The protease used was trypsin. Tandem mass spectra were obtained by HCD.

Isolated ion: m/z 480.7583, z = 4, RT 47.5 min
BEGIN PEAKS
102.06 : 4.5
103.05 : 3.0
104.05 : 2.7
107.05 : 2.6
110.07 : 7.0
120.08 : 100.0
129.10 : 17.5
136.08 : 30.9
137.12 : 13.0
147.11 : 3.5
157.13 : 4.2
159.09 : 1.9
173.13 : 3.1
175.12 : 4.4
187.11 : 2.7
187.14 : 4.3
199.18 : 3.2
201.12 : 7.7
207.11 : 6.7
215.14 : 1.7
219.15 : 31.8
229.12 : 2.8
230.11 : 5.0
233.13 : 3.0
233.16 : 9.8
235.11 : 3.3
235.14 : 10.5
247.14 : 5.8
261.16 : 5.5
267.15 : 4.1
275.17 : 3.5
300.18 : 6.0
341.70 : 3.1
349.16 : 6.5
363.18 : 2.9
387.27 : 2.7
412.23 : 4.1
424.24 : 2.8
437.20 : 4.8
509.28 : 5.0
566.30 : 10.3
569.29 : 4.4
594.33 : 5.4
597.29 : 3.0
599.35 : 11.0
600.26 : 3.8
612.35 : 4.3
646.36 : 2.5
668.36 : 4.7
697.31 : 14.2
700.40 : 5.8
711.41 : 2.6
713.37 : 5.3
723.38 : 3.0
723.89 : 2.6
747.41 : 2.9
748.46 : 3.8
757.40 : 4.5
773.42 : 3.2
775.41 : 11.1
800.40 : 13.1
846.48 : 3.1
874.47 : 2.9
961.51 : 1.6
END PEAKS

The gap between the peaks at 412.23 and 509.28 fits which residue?
It works out to 97.05, which fits proline (P) (residue mass 97.05).

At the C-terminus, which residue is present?
Lysine (K).

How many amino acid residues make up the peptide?
18 amino acid residues.

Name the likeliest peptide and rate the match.
1. FVEVGRVAYVSFGPHAGK [0.99]

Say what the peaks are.
- Imm-E, 102.06
- Imm-H, 110.07
- Imm-F, 120.08
- y1-H2O+, 129.10
- Imm-Y, 136.08
- y1+, 147.11
- y2-NH3+, 187.11
- int(VE-CO), 201.12
- int(AY-CO), 207.11
- a2+, 219.15
- int(VE), 229.12
- int(AY), 235.11
- b2+, 247.14
- y3+, 275.17
- int(GPHA), 363.18
- y4+, 412.23
- y5+, 509.28
- y6+, 566.30
- y7+, 713.37
- y14++, 723.38
- y8+, 800.40